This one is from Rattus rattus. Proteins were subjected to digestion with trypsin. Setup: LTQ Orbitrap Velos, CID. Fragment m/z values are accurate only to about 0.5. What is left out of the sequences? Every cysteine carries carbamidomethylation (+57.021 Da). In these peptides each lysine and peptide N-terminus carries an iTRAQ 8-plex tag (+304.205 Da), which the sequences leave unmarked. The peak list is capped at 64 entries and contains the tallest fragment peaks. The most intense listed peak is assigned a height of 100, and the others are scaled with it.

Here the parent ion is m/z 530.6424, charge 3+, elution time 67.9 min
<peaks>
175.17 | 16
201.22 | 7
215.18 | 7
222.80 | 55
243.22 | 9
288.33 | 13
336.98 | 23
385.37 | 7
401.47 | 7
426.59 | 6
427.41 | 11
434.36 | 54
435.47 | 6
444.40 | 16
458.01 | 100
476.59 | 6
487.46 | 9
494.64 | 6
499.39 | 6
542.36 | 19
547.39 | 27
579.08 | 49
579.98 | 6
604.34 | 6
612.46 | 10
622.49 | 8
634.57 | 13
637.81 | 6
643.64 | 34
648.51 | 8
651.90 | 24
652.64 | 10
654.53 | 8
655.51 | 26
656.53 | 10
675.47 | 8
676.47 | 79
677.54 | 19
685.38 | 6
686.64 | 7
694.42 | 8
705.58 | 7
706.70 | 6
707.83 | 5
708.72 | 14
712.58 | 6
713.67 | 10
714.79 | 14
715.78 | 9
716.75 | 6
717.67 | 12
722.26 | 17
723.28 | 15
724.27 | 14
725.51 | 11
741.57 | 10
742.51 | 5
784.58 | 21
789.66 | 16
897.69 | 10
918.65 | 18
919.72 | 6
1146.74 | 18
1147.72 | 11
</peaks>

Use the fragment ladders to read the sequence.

In neutral form, the 3+ precursor at m/z 530.6424 has a mass of 1588.905 Da.

Start at 19.018 (water plus a proton) and follow the y series from the C-terminus:
y1 175.17: +156.15 = R
y2 288.33: +113.16 = L/I
y3 444.40: +156.07 = R
Remaining mass between the last y ion and MH+: 1145.51 = a gap that this step does not resolve

In the b series, reading runs from the N-terminus and begins at a proton (1.007):
b1 434.36: +433.35 = E with the terminal +304.21
b2 547.39: +113.03 = L/I
b3 676.47: +129.08 = E
b4 789.66: +113.19 = L/I
b5 918.65: +128.99 = E
b7 1146.74: +228.09 = a gap that could be D + L/I, or E + V, or M + P, or N + N
Delta mass, final b ion to full peptide (MH+ minus water): 425.16 = a gap that this step does not resolve

From these steps alone: ELELE[228.09 Da]RLR. L = Leu or Ile.

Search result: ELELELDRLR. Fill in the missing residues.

228.09 Da is LD, whose residues add up to 228.111.
The peptide's calculated mass is 1588.909 Da.

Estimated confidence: 99%
Peak annotations: 175.17 -> y1; 222.80 -> y3++; 288.33 -> y2; 336.98 -> y5++; 401.47 -> y6++; 427.41 -> y3-NH3; 434.36 -> b1; 435.47 -> b1 isotope; 444.40 -> y3; 458.01 -> y7++; 542.36 -> y4-NH3; 547.39 -> b2; 579.08 -> y9++; 648.51 -> a3; 651.90 -> b8++; 654.53 -> y5-H2O; 655.51 -> y5-NH3; 656.53 -> y5-NH3 isotope; 676.47 -> b3; 677.54 -> b3 isotope; 708.72 -> b9++; 789.66 -> b4; 918.65 -> b5; 919.72 -> b5 isotope; 1146.74 -> b7; 1147.72 -> b7 isotope